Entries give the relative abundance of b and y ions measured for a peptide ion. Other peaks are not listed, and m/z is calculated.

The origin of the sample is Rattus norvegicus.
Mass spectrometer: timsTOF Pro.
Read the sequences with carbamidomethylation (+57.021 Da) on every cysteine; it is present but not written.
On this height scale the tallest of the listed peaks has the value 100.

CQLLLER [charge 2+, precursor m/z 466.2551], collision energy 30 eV
289.096 33 b2
402.181 18 b3
417.246 40 y3
530.330 62 y4
628.349 31 b5
643.414 100 y5

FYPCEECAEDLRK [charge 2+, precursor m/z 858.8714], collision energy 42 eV
311.139 36 b2
416.298 63 y3
731.405 48 y6
826.308 50 b6
891.435 100 y7
1020.478 49 y8
1309.551 55 y10
1406.604 38 y11
1570.630 10 b12

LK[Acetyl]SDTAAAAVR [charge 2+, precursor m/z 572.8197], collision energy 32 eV
274.187 29 y2
345.224 49 y3
416.262 37 y4
487.299 37 y5
558.336 53 y6
587.304 34 b5
659.383 40 y7
774.410 33 y8
800.415 37 b8
861.442 100 y9
871.452 21 b9

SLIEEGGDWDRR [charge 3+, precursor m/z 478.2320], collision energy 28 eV
314.207 28 b3
331.220 28 y2
431.202 4 y7^2
495.723 36 y8^2
560.244 10 y9^2
616.786 100 y10^2
632.326 28 y4
1102.469 18 b10
1119.481 5 y9

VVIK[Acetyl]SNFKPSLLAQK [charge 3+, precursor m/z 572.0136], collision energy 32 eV
199.144 21 b2
275.171 30 y2
346.208 25 y3
459.293 23 y4
482.334 18 b4
516.316 29 y9^2
572.377 23 y5
573.338 25 y10^2
616.854 34 y11^2
659.409 16 y6
684.916 16 b12^2
701.906 58 y12^2
756.461 57 y7
758.448 100 y13^2
807.983 35 y14^2
830.477 21 b7
884.556 7 y8
1031.625 22 y9
1232.700 16 y11

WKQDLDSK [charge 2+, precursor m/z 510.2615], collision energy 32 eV
234.145 39 y2
349.172 47 y3
462.256 29 y4
558.267 36 b4
577.283 23 y5
671.351 13 b5
705.341 100 y6
786.378 35 b6
833.436 42 y7

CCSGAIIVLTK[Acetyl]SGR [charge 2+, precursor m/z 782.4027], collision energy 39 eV
319.172 56 y3
321.069 73 b2
465.122 48 b4
489.278 66 y4
536.159 100 b5
590.326 94 y5
649.243 90 b6
703.410 80 y6
762.327 41 b7
802.478 37 y7
861.396 52 b8
915.562 72 y8
1028.646 68 y9
1075.527 40 b10
1099.683 35 y10
1156.705 10 y11
1243.737 33 y12
1332.665 33 b12

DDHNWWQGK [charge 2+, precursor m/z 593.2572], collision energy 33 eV
332.193 52 y3
368.120 66 b3
482.163 45 b4
518.272 24 y4
668.242 100 b5
704.352 35 y5
818.394 58 y6
854.322 21 b6
955.453 41 y7
1039.402 60 b8

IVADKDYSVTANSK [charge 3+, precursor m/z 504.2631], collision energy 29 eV
213.160 11 b2
234.145 47 y2
260.640 6 y5^2
284.197 18 b3
321.676 13 b6^2
348.188 16 y3
399.224 1 b4
403.208 6 b7^2
419.225 35 y4
446.724 12 b8^2
520.273 61 y5
527.319 9 b5
556.783 27 y10^2
614.296 39 y11^2
619.341 42 y6
642.346 9 b6
649.815 100 y12^2
699.349 57 y13^2
706.373 46 y7
805.409 10 b7
869.436 33 y8
892.441 13 b8
984.463 17 y9
991.509 3 b9
1092.557 5 b10
1112.558 10 y10
1227.585 2 y11
1298.622 1 y12

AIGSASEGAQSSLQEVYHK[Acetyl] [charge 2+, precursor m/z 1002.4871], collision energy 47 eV
326.182 42 y2
329.182 63 b4
400.219 75 b5
487.251 79 b6
489.246 23 y3
588.314 86 y4
616.294 72 b7
673.315 87 b8
717.357 87 y5
744.352 98 b9
845.415 66 y6
872.411 90 b10
958.499 52 y7
959.443 35 b11
1045.531 48 y8
1046.475 20 b12
1132.563 64 y9
1159.559 21 b13
1260.622 38 y10
1287.618 53 b14
1331.659 100 y11
1388.680 11 y12
1416.660 60 b15
1515.729 28 b16
1517.723 12 y13
1604.755 33 y14
1675.792 34 y15
1678.792 11 b17

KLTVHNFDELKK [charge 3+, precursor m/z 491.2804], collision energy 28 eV
290.184 76 b5^2
347.206 100 b6^2
388.292 64 y3
515.769 67 y8^2
565.304 38 y9^2
579.361 75 b5
615.828 75 y10^2
672.370 44 y11^2
779.430 53 y6
1084.542 21 b9